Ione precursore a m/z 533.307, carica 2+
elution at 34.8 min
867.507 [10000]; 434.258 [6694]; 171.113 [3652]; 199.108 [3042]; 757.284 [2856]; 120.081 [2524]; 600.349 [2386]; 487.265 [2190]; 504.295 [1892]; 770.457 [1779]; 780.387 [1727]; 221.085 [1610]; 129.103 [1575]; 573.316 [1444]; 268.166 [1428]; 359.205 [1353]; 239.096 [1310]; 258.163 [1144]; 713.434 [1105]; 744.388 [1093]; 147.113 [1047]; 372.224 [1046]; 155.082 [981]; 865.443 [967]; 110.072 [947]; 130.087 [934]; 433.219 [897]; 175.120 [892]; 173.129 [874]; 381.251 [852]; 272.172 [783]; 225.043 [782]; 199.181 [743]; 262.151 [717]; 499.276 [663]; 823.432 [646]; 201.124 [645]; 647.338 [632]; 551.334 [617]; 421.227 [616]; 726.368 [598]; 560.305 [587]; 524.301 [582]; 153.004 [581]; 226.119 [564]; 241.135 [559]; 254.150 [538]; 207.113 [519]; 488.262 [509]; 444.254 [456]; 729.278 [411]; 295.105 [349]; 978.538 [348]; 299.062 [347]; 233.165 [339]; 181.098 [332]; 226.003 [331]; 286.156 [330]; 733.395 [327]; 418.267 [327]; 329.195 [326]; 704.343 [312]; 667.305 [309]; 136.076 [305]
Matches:
1. PTPGLLQSPR	99%
Modified residues: none
Monoisotopic mass: 1064.5978 Da
Protein match: Oxysterol-binding protein-related protein 5 (OSBPL5, Q9H0X9)
Protein positions: 850-859
Species: Homo sapiens
Measured neutral mass: 1064.599 Da
Order not fixed by the main ion series: P1-T2
Peaks accounted for: 155.082 -> int. PG, 171.113 -> a2+, 175.120 -> y1+, 181.098 -> b2-H2O+, 199.108 -> b2+, 268.166 -> a3+, 272.172 -> y2+, 359.205 -> y3+, 381.251 -> int. PGLL, 434.258 -> y8++, 487.265 -> y4+, 524.301 -> prec-H2O++, 600.349 -> y5+, 713.434 -> y6+, 770.457 -> y7+, 867.507 -> y8+

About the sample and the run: Sample origin: Homo sapiens. The spectra were recorded with HCD fragmentation.